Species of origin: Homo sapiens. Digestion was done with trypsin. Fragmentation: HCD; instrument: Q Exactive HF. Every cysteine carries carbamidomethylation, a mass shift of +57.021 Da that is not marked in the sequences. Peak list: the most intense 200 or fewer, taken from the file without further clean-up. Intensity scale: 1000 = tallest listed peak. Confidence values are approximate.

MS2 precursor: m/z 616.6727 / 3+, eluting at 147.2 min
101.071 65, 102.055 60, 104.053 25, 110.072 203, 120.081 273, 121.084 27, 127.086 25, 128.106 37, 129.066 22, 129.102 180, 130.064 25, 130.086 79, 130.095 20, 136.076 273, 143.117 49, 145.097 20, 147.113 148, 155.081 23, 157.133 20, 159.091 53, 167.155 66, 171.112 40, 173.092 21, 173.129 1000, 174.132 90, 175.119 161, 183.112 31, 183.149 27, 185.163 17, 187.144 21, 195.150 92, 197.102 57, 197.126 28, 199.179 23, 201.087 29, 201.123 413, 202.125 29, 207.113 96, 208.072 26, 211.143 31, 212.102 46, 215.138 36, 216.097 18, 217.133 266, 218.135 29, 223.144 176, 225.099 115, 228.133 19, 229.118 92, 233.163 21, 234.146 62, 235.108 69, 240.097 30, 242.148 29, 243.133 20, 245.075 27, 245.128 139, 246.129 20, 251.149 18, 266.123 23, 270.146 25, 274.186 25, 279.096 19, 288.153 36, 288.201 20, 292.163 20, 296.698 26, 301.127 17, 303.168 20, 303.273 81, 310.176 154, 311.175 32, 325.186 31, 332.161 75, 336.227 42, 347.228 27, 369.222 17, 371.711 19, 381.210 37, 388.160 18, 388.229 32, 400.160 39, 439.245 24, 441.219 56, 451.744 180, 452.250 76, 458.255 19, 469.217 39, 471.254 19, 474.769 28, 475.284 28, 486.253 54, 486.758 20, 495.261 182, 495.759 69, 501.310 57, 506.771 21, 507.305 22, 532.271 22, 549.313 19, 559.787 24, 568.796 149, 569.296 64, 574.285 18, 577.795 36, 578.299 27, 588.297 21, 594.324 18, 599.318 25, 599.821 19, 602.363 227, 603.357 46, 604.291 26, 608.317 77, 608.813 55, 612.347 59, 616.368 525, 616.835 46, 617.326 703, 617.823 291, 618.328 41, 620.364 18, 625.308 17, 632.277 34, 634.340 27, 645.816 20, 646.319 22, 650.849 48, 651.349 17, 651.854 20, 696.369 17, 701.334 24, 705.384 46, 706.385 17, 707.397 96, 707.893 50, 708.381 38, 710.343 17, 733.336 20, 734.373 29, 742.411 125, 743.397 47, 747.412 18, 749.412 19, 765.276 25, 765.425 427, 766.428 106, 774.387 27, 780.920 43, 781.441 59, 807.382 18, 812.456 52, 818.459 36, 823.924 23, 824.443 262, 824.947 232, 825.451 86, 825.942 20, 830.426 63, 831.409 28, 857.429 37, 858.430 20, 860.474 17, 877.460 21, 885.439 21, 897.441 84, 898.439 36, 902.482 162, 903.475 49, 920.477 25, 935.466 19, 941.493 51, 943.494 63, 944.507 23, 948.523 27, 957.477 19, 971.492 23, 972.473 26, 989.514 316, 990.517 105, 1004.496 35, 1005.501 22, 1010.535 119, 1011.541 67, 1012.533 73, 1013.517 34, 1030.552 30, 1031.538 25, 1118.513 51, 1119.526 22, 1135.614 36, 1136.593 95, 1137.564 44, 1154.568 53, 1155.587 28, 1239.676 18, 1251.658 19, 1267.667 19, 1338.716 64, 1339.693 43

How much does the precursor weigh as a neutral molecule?
1846.996 Da = 3 × (m/z − 1.00728).

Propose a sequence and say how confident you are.
1) SLSFLNRPDLPNLAYK (very high)

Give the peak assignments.
120.081 -> immonium F, 121.084 -> immonium F+i, 129.102 -> y(1)-H2O, 130.086 -> y(1)-NH3, 136.076 -> immonium Y, 147.113 -> y(1), 173.129 -> a(2), 174.132 -> a(2)+i, 183.112 -> b(2)-H2O, 201.123 -> b(2), 202.125 -> b(2)+i, 270.146 -> b(3)-H2O, 288.153 -> b(3), 292.163 -> y(2)-H2O, 310.176 -> y(2), 325.186 -> internal LPN, 381.210 -> y(3), 458.255 -> b(8)²⁺, 506.771 -> b(9)-H2O²⁺, 650.849 -> y(11)²⁺, 651.349 -> y(11)²⁺+i, 651.854 -> y(11)²⁺+2i, 705.384 -> y(6), 706.385 -> y(6)+i, 707.397 -> y(12)²⁺, 707.893 -> y(12)²⁺+i, 780.920 -> y(13)²⁺, 818.459 -> b(7), 824.443 -> y(14)²⁺, 824.947 -> y(14)²⁺+i, 825.451 -> y(14)²⁺+2i, 1012.533 -> b(9)-H2O, 1013.517 -> b(9)-NH3, 1030.552 -> b(9)

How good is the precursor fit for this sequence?
Calculation gives m/z 616.6720, hence an error of +1.2 ppm.

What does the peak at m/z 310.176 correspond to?
The ion y(2) gives the peak at m/z 310.176; it corresponds to the last 2 residues (YK), charge 1+.